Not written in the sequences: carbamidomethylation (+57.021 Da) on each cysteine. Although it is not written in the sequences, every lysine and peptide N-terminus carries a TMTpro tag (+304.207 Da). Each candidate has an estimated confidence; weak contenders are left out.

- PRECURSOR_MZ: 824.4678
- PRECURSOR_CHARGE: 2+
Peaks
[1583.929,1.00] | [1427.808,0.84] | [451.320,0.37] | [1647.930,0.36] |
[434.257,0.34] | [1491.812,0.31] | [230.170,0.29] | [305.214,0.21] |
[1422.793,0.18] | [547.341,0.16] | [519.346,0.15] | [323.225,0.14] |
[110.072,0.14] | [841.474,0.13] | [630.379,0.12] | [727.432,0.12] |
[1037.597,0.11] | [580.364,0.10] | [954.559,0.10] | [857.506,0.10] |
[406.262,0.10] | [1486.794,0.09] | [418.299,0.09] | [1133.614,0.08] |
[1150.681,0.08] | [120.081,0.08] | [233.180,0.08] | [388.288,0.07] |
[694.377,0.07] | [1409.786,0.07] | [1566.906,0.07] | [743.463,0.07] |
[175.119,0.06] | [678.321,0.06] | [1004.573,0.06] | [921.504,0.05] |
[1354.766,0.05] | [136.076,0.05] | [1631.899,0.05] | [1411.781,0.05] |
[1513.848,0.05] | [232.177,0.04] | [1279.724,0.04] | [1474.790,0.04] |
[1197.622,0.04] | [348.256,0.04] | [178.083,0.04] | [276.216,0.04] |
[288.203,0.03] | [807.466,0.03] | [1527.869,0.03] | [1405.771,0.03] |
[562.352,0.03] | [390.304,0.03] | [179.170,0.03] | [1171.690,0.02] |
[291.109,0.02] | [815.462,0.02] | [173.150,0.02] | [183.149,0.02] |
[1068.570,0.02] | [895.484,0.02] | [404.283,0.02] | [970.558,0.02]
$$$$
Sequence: EIM[+15.9949]LNFEK, 0.99
Molecular formula: C62[13C]14H124N12[15N]4O21S | Precursor error: +0.7 ppm | Backbone bonds with an ion: 7 of 7 | Source protein: Apolipoprotein B-100 (APOB, A0A9F3QUS3) | Location: 734-741 | Organism: Python bivittatus | Residues the ladder does not order: none
Assigned peaks:
120.081: Imm-F
305.214: cleaved tag
406.262: a1+
434.257: b1+
451.320: y1+
519.346: a2+
547.341: b2+
562.352: y2-H2O+
580.364: y2+
630.379: b3-CH4SO+
694.377: b3+
727.432: y3+
743.463: b4-CH4SO+
807.466: b4+
815.462: prec-H2O++
841.474: y4+
857.506: b5-CH4SO+
921.504: b5+
954.559: y5+
1004.573: b6-CH4SO+
1037.597: y6-CH4SO+
1068.570: b6+
1133.614: b7-CH4SO+
1150.681: y7-CH4SO+
1197.622: b7+
1647.930: prec+

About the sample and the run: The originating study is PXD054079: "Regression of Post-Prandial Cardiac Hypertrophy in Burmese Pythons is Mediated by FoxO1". Organism(s): Python bivittatus. Recorded for this sample: material: heart ventricle tissue; mixed: pooled feeding timepoints (TMT multiplex). Digestion protease: trypsin. Instrument = Q Exactive HF-X. Where isotope peaks gave a fragment's charge, it was converted to its singly charged m/z.